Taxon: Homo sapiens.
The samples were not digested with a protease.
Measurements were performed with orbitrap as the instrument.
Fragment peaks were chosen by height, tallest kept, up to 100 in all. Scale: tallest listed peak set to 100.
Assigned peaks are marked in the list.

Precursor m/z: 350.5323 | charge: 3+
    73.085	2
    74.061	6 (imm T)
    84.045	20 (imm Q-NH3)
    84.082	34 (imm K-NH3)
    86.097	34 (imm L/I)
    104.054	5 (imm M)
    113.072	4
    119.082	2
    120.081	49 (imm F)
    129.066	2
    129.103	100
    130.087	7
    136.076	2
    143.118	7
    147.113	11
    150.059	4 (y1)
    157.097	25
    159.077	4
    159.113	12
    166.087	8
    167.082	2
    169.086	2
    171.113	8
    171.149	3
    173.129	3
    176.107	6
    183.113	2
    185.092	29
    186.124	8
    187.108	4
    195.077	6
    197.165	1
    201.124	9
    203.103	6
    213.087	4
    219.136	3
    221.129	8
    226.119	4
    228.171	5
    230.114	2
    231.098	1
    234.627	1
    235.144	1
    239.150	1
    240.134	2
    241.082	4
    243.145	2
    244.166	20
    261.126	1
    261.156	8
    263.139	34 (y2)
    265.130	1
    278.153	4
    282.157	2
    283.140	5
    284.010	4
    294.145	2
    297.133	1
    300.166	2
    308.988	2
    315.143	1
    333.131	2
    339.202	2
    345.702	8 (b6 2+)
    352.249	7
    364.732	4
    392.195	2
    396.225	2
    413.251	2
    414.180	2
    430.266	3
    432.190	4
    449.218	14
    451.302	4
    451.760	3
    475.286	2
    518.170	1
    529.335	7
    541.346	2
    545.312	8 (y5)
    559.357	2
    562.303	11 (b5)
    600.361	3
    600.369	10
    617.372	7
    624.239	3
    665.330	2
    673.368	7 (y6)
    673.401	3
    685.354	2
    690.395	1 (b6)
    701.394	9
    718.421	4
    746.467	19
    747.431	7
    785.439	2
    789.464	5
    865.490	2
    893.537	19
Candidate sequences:
- KTFQGKPIM (confident, 98%)
Formula: C48H80N12O12S
Protein match: La-related protein 4 (LARP4, Q71RC2)
Location: 260-268
Measured neutral mass: 1048.575 Da
Residues whose order the peaks leave open: K1-F3